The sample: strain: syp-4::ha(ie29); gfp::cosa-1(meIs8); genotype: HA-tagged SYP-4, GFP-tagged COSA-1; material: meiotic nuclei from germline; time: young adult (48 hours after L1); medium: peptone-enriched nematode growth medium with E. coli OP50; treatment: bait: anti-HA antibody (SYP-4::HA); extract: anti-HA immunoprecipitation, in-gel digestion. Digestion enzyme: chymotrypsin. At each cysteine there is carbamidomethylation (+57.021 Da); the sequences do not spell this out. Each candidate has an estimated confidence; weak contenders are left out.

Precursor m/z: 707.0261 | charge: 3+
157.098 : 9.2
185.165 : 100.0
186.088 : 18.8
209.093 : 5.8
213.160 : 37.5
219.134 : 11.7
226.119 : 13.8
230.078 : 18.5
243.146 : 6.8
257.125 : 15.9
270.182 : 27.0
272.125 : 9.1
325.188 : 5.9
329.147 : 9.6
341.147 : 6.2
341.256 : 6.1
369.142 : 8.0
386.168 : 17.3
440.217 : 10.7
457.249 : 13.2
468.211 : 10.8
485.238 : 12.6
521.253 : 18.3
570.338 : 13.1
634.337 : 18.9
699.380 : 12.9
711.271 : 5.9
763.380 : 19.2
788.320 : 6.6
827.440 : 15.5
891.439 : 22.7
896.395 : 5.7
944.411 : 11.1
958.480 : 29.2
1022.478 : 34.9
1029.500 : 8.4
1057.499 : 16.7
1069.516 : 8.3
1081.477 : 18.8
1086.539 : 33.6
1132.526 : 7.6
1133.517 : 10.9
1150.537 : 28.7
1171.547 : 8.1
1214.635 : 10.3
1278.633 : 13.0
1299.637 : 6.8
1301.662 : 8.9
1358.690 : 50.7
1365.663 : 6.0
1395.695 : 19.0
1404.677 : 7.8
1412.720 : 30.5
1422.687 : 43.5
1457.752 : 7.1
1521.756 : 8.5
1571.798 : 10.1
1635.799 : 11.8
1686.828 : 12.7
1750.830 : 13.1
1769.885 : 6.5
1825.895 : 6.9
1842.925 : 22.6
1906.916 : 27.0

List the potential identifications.
LVGVDNVGSKQMQEIRQAM[Oxidation]
Conf.: almost certain

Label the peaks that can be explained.
y4+ = 521.25; y5+ = 634.34; y6+ = 763.38; y7+ = 891.44; y8+ = 1022.48; y9+ = 1150.54; y10+ = 1278.63; y11+ = 1365.66; y12+ = 1422.69; y13+ = 1521.76; y14+ = 1635.80; y15+ = 1750.83; y17+ = 1906.92; b2+ = 213.16; b3+ = 270.18; y5-CH4SO+ = 570.34; y6-CH4SO+ = 699.38; y7-CH4SO+ = 827.44; y8-CH4SO+ = 958.48; y9-CH4SO+ = 1086.54; y9-H2O+ = 1132.53; y9-NH3+ = 1133.52; y10-CH4SO+ = 1214.64; y11-CH4SO+ = 1301.66; y12-CH4SO+ = 1358.69; y12-H2O+ = 1404.68; y13-CH4SO+ = 1457.75; y14-CH4SO+ = 1571.80; y15-CH4SO+ = 1686.83; y17-CH4SO+ = 1842.93; a2+ = 185.17; int. VG = 157.10; int. DN = 230.08; int. GVD = 272.13; int. VDN = 329.15; int. GVDN = 386.17